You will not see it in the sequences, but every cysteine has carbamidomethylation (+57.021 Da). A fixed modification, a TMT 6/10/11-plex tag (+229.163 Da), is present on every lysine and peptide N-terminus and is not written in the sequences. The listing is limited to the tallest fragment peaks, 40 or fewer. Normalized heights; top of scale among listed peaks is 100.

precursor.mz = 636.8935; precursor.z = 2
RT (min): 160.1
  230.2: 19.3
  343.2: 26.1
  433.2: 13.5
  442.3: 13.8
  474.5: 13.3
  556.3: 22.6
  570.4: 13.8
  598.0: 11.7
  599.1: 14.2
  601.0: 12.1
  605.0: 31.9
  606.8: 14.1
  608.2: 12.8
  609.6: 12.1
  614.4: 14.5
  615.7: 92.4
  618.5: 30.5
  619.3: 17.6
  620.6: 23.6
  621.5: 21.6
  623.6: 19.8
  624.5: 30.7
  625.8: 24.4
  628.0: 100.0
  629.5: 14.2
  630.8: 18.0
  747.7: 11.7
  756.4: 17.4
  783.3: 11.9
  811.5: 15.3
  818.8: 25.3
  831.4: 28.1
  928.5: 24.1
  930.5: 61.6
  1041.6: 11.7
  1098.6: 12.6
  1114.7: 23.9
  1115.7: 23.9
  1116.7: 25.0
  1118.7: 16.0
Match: IVNVSSVLGR [almost certain, 99%]
Mods: only the fixed ones
Molecular formula: C53[13C]4H102N15[15N]O16
Monoisotopic mass: 1271.7764 Da
Mass error: -3.1 ppm
Cleavages seen: 7 of 9
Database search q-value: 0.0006
Identified fragments: precursor-H2O++ = 628.0, y9 = 930.5, y6 = 618.5, y8 = 831.4, b1 = 343.2, b7 = 928.5, b3 = 556.3, b6-H2O = 811.5, b2 = 442.3, b9 = 1098.6, b8 = 1041.6

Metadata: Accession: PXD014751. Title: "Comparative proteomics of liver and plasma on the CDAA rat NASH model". Sample organism: Rattus norvegicus. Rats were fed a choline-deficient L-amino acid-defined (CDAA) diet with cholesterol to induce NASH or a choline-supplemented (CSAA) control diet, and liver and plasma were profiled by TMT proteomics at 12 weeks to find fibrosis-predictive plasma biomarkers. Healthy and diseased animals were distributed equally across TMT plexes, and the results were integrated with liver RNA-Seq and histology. The peptides come from proteins digested with trypsin. Mass spectrometer Orbitrap Fusion Lumos, fragmentation CID. The fragment scans are low resolution (about ±0.5 m/z).